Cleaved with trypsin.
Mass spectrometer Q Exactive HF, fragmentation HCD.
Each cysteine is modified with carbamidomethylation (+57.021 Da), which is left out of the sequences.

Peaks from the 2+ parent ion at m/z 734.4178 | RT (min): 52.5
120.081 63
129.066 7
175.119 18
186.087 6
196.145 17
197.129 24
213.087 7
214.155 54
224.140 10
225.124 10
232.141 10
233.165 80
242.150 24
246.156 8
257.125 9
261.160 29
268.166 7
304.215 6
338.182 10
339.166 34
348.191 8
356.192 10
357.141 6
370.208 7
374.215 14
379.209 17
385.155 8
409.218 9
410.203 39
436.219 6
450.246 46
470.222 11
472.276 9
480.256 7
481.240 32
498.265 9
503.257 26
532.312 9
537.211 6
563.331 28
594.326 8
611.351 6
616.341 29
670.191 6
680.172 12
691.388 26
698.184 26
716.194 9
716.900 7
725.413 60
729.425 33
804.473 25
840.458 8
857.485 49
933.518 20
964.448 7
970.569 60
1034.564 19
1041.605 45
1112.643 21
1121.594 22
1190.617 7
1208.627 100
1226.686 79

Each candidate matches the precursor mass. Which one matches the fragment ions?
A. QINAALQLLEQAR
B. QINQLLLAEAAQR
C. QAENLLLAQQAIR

QINAALQLLEQAR, listed as A. Matching b and y ions: 15 for A, 6 for B and 1 for C.

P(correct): 99%
Labelled peaks: 1226.69 (y11), 725.41 (prec-H2O^2), 970.57 (y8), 214.16 (a2), 857.49 (y7), 1041.61 (y9), 410.20 (b4-NH3), 339.17 (b3-NH3), 729.43 (y6), 481.24 (b5-NH3), 616.34 (y5), 503.26 (y4), 242.15 (b2), 1112.64 (y10), 175.12 (y1), 374.22 (y3), 338.18 (b3-H2O), 224.14 (b2-H2O), 225.12 (b2-NH3), 356.19 (b3), 498.27 (b5), 257.13 (NAA internal), 409.22 (b4-H2O), 594.33 (b6-NH3), 246.16 (y2), 840.46 (y7-NH3), 480.26 (b5-H2O), 370.21 (INAA internal), 186.09 (NA internal), 611.35 (b6)
Apparently also in the isolation window: FLSSTELQIAFGR, charge 2, m/z 734.89; its peaks: 232.14 (y2), 261.16 (b2), 348.19 (b3), 379.21 (y3), 450.25 (y4), 563.33 (y5), 691.39 (y6), 804.47 (y7), 933.52 (y8), 1034.56 (y9), 1121.59 (y10), 1208.63 (y11)